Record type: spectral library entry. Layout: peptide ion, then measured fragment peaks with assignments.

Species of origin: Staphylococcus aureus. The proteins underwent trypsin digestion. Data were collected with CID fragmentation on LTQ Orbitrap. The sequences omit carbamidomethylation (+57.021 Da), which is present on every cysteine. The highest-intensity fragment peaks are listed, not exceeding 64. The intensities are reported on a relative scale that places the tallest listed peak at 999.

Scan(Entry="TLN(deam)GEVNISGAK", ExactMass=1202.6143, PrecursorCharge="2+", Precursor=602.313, masses=[187.144, 215.139, 249.159, 272.955, 285.156, 288.654, 335.155, 356.784, 362.204, 370.545, 374.240, 384.595, 391.043, 398.240, 400.113, 401.167, 438.037, 451.249, 475.286, 486.243, 495.249, 498.220, 511.067, 513.082, 516.229, 524.240, 524.923, 525.788, 534.597, 543.038, 548.295, 551.791, 557.271, 557.326, 560.317, 567.758, 583.980, 584.976, 585.067, 585.265, 585.967, 586.023, 589.331, 592.808, 593.309, 594.269, 594.762, 674.361, 676.337, 688.399, 759.373, 804.376, 805.376, 817.441, 827.467, 874.464, 917.457, 918.455, 989.490, 1074.534], heights=[84, 104, 13, 15, 37, 10, 10, 12, 27, 14, 18, 10, 27, 19, 11, 12, 12, 11, 11, 18, 262, 33, 39, 14, 29, 22, 12, 11, 13, 29, 11, 41, 17, 13, 31, 15, 50, 62, 19, 13, 18, 21, 75, 75, 151, 36, 14, 11, 16, 102, 15, 32, 69, 59, 12, 31, 39, 125, 999, 18], ion=["a2", "b2", "", "", "", "", "", "", "y4", "", "", "", "", "", "", "int. N(deam)GEV", "", "", "y5", "y10-H2O 2+", "y10 2+", "b5-H2O", "", "", "b5", "", "", "", "", "", "", "y11 2+", "", "", "", "", "", "", "", "", "", "", "y6", "", "precursor-H2O 2+", "", "", "", "", "y7", "", "", "", "y8", "", "y9", "", "", "y10", ""])
Probability: 99%